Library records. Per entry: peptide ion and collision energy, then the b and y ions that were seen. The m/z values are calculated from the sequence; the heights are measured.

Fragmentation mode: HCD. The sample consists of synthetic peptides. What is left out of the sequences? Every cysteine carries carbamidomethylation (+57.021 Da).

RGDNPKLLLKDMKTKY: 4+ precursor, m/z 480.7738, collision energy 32
182.08|0.81 [y(1)]
270.16|0.02 [y(4)++]
270.63|0.03 [b(5)++]
310.18|0.14 [y(2)]
329.16|0.36 [b(3)]
334.68|0.13 [b(6)++]
335.68|0.55 [y(5)++]
391.22|0.37 [b(7)++]
393.20|0.16 [y(6)++]
411.22|0.22 [y(3)]
417.58|0.33 [b(11)+++]
418.25|0.06 [y(10)+++]
443.20|1.00 [b(4)]
447.76|0.37 [b(8)++]
457.24|0.07 [y(7)++]
461.26|0.05 [b(12)+++]
493.30|0.08 [y(12)+++]
503.96|0.07 [b(13)+++]
504.30|0.18 [b(9)++]
513.79|0.08 [y(8)++]
531.31|0.03 [y(13)+++]
537.64|0.04 [b(14)+++]
539.32|0.20 [y(4)]
568.35|0.08 [b(10)++]
570.33|0.09 [y(9)++]
580.34|0.18 [b(15)+++]
625.86|0.21 [b(11)++]
626.87|0.26 [y(10)++]
668.35|0.13 [b(6)]
670.36|0.13 [y(5)]
690.92|0.03 [y(11)++]
739.44|0.02 [y(12)++]
755.43|0.04 [b(13)++]
781.43|0.08 [b(7)]
785.39|0.14 [y(6)]
805.96|0.03 [b(14)++]
894.52|0.05 [b(8)]
913.48|0.05 [y(7)]
1007.60|0.03 [b(9)]
1026.57|0.03 [y(8)]

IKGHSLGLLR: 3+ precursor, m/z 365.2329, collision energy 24
175.12|0.07 [y(1)]
218.64|0.03 [b(4)++]
262.15|0.05 [b(5)++]
286.20|0.01 [y(5)++]
288.20|0.06 [y(2)]
318.70|0.05 [b(6)++]
347.21|0.02 [b(7)++]
398.25|0.15 [y(7)++]
401.29|0.04 [y(3)]
403.75|0.01 [b(8)++]
426.76|0.31 [y(8)++]
436.27|0.04 [b(4)]
458.31|0.51 [y(4)]
490.80|1.00 [y(9)++]
523.30|0.06 [b(5)]
571.39|0.12 [y(5)]
658.42|0.17 [y(6)]
795.48|0.02 [y(7)]
852.51|0.04 [y(8)]

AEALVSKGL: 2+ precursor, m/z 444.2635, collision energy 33
132.10|0.07 [y(1)]
189.12|0.03 [y(2)]
201.09|1.00 [b(2)]
272.12|0.46 [b(3)]
308.71|0.02 [y(6)++]
317.22|0.34 [y(3)]
385.21|0.04 [b(4)]
404.25|0.53 [y(4)]
503.32|0.43 [y(5)]
616.40|0.19 [y(6)]
687.44|0.25 [y(7)]

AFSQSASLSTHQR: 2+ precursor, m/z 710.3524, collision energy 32
175.12|0.11 [y(1)]
219.11|0.30 [b(2)]
303.18|0.16 [y(2)]
306.14|0.12 [b(3)]
440.24|0.09 [y(3)]
541.28|0.14 [y(4)]
601.30|0.32 [y(11)++]
628.32|0.49 [y(5)]
741.40|0.33 [y(6)]
828.43|0.61 [y(7)]
899.47|0.67 [y(8)]
986.50|1.00 [y(9)]
1114.56|0.14 [y(10)]
1201.59|0.32 [y(11)]

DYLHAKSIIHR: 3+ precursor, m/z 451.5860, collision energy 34
156.59|0.06 [y(2)++]
175.12|0.66 [y(1)]
213.13|0.11 [y(3)++]
269.68|0.05 [y(4)++]
279.10|0.32 [b(2)]
312.18|0.60 [y(2)]
313.19|0.10 [y(5)++]
377.24|0.05 [y(6)++]
392.18|0.02 [b(3)]
412.76|0.16 [y(7)++]
425.26|0.81 [y(3)]
464.75|0.02 [b(8)++]
481.29|1.00 [y(8)++]
529.24|0.11 [b(4)]
537.83|0.48 [y(9)++]
538.35|0.47 [y(4)]
600.28|0.11 [b(5)]
619.36|0.06 [y(10)++]
625.38|0.46 [y(5)]
728.37|0.05 [b(6)]
753.47|0.28 [y(6)]
815.40|0.05 [b(7)]
824.51|0.39 [y(7)]

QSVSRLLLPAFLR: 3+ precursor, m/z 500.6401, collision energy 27
175.12|0.03 [y(1)]
216.10|0.02 [b(2)]
288.20|0.01 [y(2)]
302.18|0.52 [y(5)++]
336.20|0.02 [b(6)++]
358.73|0.04 [y(6)++]
392.74|0.05 [b(7)++]
435.27|0.08 [y(3)]
449.28|0.02 [b(8)++]
506.31|0.13 [y(4)]
593.38|0.08 [y(10)++]
603.36|1.00 [y(5)]
642.91|0.19 [y(11)++]
671.38|0.02 [b(6)]
686.43|0.18 [y(12)++]
716.45|0.09 [y(6)]
784.47|0.08 [b(7)]
897.55|0.10 [b(8)]

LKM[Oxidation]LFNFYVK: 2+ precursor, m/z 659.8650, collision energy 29
147.11|0.23 [y(1)]
242.19|0.53 [b(2)]
246.18|0.16 [y(2)]
389.22|0.19 [b(3)]
409.24|0.10 [y(3)]
455.75|0.02 [b(7)++]
502.31|0.06 [b(4)]
537.28|0.02 [b(8)++]
539.28|0.07 [y(8)++]
556.31|0.10 [y(4)]
586.81|0.02 [b(9)++]
603.32|0.67 [y(9)++]
649.37|0.05 [b(5)]
670.36|0.17 [y(5)]
763.42|0.04 [b(6)]
817.42|0.38 [y(6)]
910.49|0.08 [b(7)]
930.51|0.51 [y(7)]
1073.55|0.10 [b(8)]
1077.54|1.00 [y(8)]
1172.62|0.10 [b(9)]
1205.64|0.02 [y(9)]

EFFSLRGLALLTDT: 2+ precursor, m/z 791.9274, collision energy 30
120.07|0.10 [y(1)]
235.09|0.34 [y(2)]
277.12|0.18 [b(2)]
336.14|0.33 [y(3)]
424.19|0.02 [b(3)]
449.22|0.15 [y(4)]
475.76|0.02 [b(8)++]
511.28|0.14 [b(9)++]
562.31|0.05 [y(5)]
567.82|0.07 [b(10)++]
674.88|0.07 [b(12)++]
780.40|0.11 [b(6)]
837.43|0.04 [b(7)]
950.51|0.24 [b(8)]
959.55|0.06 [y(9)]
1021.55|0.61 [b(9)]
1072.64|0.06 [y(10)]
1134.63|1.00 [b(10)]
1159.67|0.09 [y(11)]
1247.71|0.71 [b(11)]
1306.74|0.08 [y(12)]
1348.76|0.13 [b(12)]
1463.79|0.02 [b(13)]

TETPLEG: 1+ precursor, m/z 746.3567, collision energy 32
205.08|0.08 [y(2)]
231.10|0.32 [b(2)]
318.17|0.13 [y(3)]
332.15|0.15 [b(3)]
415.22|1.00 [y(4)]
429.20|0.02 [b(4)]
516.27|0.20 [y(5)]
542.28|0.04 [b(5)]
671.32|0.03 [b(6)]

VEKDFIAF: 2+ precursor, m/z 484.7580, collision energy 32
166.09|1.00 [y(1)]
229.12|0.08 [b(2)]
237.12|0.35 [y(2)]
357.21|0.03 [b(3)]
472.24|0.08 [b(4)]
619.31|0.15 [b(5)]
732.39|0.13 [b(6)]
740.40|0.11 [y(6)]
803.43|0.06 [b(7)]
869.44|0.06 [y(7)]

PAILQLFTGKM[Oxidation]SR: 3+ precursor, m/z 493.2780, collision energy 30
169.10|1.00 [b(2)]
175.12|0.04 [y(1)]
282.18|0.33 [b(3)]
297.66|0.08 [y(5)++]
348.18|0.19 [y(6)++]
395.27|0.15 [b(4)]
409.19|0.11 [y(3)]
421.71|0.15 [y(7)++]
478.26|0.20 [y(8)++]
523.32|0.43 [b(5)]
537.28|0.09 [y(4)]
542.28|0.32 [y(9)++]
594.30|0.47 [y(5)]
598.83|0.91 [y(10)++]
636.41|0.32 [b(6)]
655.37|0.83 [y(11)++]
690.89|0.84 [y(12)++]
695.35|0.76 [y(6)]
783.48|0.02 [b(7)]
842.42|0.57 [y(7)]
955.50|0.35 [y(8)]
1083.56|0.15 [y(9)]
1196.65|0.01 [y(10)]

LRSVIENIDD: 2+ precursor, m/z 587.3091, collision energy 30
134.04|0.10 [y(1)]
249.07|0.48 [y(2)]
270.19|0.02 [b(2)]
349.71|0.05 [b(6)++]
362.16|0.03 [y(3)]
406.73|0.09 [b(7)++]
456.29|0.12 [b(4)]
463.28|0.05 [b(8)++]
476.20|0.02 [y(4)]
569.38|0.37 [b(5)]
698.42|0.33 [b(6)]
812.46|1.00 [b(7)]
925.55|0.32 [b(8)]
1040.57|0.05 [b(9)]

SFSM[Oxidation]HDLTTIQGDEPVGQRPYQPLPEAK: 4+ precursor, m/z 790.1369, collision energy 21
518.72|0.10 [b(9)++]
527.29|0.20 [y(14)+++]
575.27|0.10 [b(10)++]
639.30|0.30 [b(11)++]
670.34|0.30 [y(18)+++]
692.37|0.20 [y(12)++]
725.32|0.10 [b(13)++]
854.95|0.20 [y(15)++]
912.47|0.20 [y(16)++]
940.98|1.00 [y(17)++]
1005.01|0.70 [y(18)++]
1036.44|0.20 [b(9)]
1149.52|0.20 [b(10)]